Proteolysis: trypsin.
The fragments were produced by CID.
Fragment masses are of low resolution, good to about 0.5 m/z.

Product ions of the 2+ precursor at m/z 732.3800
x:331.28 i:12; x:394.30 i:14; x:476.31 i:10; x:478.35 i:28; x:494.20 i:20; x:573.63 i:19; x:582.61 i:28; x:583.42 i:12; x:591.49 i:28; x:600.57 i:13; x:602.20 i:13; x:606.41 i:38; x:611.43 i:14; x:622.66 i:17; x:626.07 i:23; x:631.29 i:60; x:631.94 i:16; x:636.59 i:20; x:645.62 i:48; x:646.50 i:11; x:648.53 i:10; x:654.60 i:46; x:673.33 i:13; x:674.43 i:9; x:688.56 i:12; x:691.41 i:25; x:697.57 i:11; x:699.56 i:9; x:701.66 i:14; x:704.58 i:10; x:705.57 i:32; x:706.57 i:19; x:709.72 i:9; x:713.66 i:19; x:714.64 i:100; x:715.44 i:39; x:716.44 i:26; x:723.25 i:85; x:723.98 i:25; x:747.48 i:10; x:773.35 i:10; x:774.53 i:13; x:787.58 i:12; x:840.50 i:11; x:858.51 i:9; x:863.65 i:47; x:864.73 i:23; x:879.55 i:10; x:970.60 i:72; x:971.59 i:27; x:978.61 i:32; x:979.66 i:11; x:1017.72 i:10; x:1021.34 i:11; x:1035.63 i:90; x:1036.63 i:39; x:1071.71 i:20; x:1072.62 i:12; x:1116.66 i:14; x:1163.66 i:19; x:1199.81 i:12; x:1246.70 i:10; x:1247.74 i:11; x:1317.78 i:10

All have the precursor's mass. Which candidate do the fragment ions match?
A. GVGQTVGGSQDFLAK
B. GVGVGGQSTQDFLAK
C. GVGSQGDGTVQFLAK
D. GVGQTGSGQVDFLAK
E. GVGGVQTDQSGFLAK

Candidate C: GVGSQGDGTVQFLAK.

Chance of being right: 99%
Peak labels: 331.28 is y(3), 478.35 is y(4), 582.61 is y(11)++, 606.41 is y(5), 626.07 is y(12)++, 654.60 is y(13)++, 705.57 is y(6), 706.57 is y(6) M+1, 723.25 is precursor-H2O++, 840.50 is b(10)-H2O, 858.51 is b(10), 863.65 is y(8), 864.73 is y(8) M+1, 978.61 is y(9), 979.66 is y(9) M+1, 1035.63 is y(10), 1036.63 is y(10) M+1, 1116.66 is b(12)-NH3, 1163.66 is y(11), 1246.70 is b(13), 1317.78 is b(14)